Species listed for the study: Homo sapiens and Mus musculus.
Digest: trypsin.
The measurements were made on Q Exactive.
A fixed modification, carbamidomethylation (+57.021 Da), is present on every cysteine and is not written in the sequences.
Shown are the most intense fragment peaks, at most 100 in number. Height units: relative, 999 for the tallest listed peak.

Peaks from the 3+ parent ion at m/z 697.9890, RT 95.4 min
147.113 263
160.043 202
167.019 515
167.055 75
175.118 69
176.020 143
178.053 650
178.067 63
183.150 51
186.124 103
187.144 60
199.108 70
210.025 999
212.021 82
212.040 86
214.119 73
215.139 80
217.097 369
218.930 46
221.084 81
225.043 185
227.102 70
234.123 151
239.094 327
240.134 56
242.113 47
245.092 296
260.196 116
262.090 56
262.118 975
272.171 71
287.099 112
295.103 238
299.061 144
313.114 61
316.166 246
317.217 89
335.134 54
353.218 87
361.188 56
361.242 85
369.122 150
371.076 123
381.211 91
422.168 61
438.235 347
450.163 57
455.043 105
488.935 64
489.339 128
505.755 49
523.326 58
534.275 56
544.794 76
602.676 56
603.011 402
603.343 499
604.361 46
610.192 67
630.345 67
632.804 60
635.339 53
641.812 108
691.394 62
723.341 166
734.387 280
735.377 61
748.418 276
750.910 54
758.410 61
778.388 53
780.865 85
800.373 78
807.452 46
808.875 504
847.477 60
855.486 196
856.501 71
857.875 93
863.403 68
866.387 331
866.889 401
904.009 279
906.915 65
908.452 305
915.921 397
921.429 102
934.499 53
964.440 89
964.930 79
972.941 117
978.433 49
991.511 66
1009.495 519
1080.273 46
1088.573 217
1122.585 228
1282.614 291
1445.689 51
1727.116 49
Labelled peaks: 147.113 [y1 +K] | 260.196 [y2 +L] | 361.242 [y3 +T] | 489.339 [y4 +K] | 604.361 [y5 +D] | 691.394 [y6 +S] | 748.418 [y7 +G] | 908.452 [y8 +C] | 1009.495 [y9 +T] | 1122.585 [y10 +L] | 1282.614 [y11 +C] | 641.812 [y11^2] | 1445.689 [y12 +Y] | 723.341 [y12^2] | 808.875 [y14^2 +GN] | 866.387 [y15^2 +D] | 915.921 [y16^2 +V] | 972.941 [y17^2 +N] | 262.118 [b2 +FN] | 361.188 [b3 +V] | 632.804 [y11-H2O^2] | 857.875 [y15-NH3^2] | 906.915 [y16-H2O^2] | 964.440 [y17-NH3^2] | 245.092 [b2-NH3] | 234.123 [a2] | 287.099 [int DGN] | 335.134 [int GNY] | 450.163 [int DGNY] | 866.889 [y15^2 isotope]
Proposed peptide: FNVDGNYCLTCGSDKTLK
Probability correct: 0.99
Calculated mass: 2090.9401 Da
Mass error: +2.4 ppm
Explained intensity: 39%
Bonds covered: 16 of 17
Neutral mass: 2090.945 Da
Order not shown by the fragments: G5-N6